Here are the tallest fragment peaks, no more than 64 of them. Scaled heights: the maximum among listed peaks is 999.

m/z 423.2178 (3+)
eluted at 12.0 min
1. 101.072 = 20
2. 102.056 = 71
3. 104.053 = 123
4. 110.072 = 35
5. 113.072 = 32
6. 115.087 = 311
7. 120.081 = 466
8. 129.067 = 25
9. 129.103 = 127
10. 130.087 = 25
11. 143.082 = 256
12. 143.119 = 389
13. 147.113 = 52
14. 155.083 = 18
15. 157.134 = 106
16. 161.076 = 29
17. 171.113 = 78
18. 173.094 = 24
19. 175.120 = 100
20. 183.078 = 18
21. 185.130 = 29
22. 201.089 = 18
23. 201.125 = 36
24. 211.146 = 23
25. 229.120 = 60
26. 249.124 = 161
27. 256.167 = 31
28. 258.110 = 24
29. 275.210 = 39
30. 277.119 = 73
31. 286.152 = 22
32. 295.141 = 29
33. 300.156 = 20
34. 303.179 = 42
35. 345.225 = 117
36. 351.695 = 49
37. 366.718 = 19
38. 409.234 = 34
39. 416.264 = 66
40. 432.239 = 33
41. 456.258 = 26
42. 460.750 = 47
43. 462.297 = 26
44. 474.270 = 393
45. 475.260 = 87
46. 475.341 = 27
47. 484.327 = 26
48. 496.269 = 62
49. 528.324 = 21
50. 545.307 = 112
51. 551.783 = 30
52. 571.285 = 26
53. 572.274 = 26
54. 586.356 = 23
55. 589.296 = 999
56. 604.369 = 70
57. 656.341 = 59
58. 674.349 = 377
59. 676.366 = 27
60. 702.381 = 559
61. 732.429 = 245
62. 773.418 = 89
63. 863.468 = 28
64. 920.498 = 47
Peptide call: FEAGMGAESIKK [very strong]
Modified residues: none
Formula: C55H90N14O18S
Monoisotopic mass: 1266.6278 Da
Error: +3.0 ppm
Backbone bonds with an ion: 7 of 11
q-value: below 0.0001
Taxon: Acididesulfobacillus acetoxydans
Peak identities: 102.056: Imm-E; 104.053: Imm-M; 120.081: Imm-F; 129.103: y1-H2O+; 130.087: y1-NH3+; 147.113: y1+; 249.124: a2+; 258.110: int(EAG); 275.210: y2+; 277.119: b2+; 366.718: y7++; 432.239: y8++; 460.750: y9++; 496.269: y10++; 551.783: y11-H2O++; 586.356: y5-H2O+; 604.369: y5+; 732.429: y7+; 863.468: y8+; 920.498: y9+
Further peaks fit a co-eluting peptide: AAIDEGLR/2 at m/z 422.73, with 143.082: b2+; 175.120: y1+; 256.167: b3+; 345.225: y3+; 474.270: y4+; 589.296: y5+; 702.381: y6+; 773.418: y7+

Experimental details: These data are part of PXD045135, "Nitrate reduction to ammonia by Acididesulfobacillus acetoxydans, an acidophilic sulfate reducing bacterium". Sample from Acididesulfobacillus acetoxydans. Recorded for this sample: strain: DSM 29876; material: cells; medium: anoxic basal medium with glycerol and yeast extract; time: mid-exponential phase; treatment: nitrate as electron acceptor (20 mM nitrate). Protease: trypsin. MS/MS on Orbitrap Exploris 480, fragmentation by HCD.